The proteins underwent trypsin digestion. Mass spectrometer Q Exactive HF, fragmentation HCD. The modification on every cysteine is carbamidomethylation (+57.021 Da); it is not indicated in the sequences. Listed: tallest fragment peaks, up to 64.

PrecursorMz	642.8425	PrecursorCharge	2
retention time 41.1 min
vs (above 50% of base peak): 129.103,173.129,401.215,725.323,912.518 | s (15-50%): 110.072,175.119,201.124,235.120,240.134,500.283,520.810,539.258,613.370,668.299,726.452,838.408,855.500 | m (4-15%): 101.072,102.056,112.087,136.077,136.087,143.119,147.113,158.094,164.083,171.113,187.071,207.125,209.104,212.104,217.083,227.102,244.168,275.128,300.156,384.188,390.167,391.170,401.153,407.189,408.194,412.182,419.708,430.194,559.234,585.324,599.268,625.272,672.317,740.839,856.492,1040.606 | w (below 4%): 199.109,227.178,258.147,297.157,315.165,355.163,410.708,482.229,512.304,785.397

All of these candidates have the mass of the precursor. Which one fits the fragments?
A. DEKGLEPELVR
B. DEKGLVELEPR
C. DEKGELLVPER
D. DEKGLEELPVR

C, peptide DEKGELLVPER. Matched b and y ions per candidate: 9 for A, 8 for B, 14 for C and 9 for D.

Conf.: high, 99%
Fragment annotation:
y8: 912.518
y3: 401.215
y1: 175.119
y5: 613.370
y6: 726.452
y9^2+: 520.810
y4: 500.283
y7: 855.500
y3-NH3: 384.188
a2: 217.083
GEL internal: 300.156
y9: 1040.606
y10^2+: 585.324
b5: 559.234
Imm-E: 102.056
b4: 430.194
Imm-R-NH3: 112.087
b4-H2O: 412.182
b6: 672.317
y1-NH3: 158.094
EKG internal: 315.165
b7: 785.397
EKG-H2O internal: 297.157
y9-NH3^2+: 512.304
b3-H2O: 355.163